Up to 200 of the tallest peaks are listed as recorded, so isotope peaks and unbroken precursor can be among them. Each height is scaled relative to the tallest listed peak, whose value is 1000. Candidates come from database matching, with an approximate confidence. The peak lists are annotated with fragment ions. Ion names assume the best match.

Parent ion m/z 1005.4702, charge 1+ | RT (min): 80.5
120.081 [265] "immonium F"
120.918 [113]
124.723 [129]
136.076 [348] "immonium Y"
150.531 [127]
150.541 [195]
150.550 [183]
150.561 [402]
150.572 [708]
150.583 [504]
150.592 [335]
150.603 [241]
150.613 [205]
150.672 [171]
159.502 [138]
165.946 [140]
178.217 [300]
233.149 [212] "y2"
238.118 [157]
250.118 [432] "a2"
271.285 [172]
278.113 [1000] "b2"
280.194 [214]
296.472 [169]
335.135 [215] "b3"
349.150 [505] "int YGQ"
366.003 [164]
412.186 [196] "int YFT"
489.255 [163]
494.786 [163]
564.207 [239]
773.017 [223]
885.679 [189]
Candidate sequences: {"NYGQYFTL": "very likely, 90%"}
Molecular formula: C48H64N10O14
Monoisotopic mass: 1004.4603 Da
Matched intensity: 36%
Backbone bonds with an ion: 3 of 7
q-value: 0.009
Protein match: Lathosterol oxidase (SC5D, O75845)
Position in protein: 239-246
Observed mass: 1004.463 Da
Order not fixed by the main ion series: N1-Y2, Q4-F6, T7-L8

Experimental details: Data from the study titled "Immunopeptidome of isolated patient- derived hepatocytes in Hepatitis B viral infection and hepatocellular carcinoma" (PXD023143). The sample was sourced from Homo sapiens. The workflow contained no protease digestion step. Instrument: Orbitrap Fusion Lumos, HCD.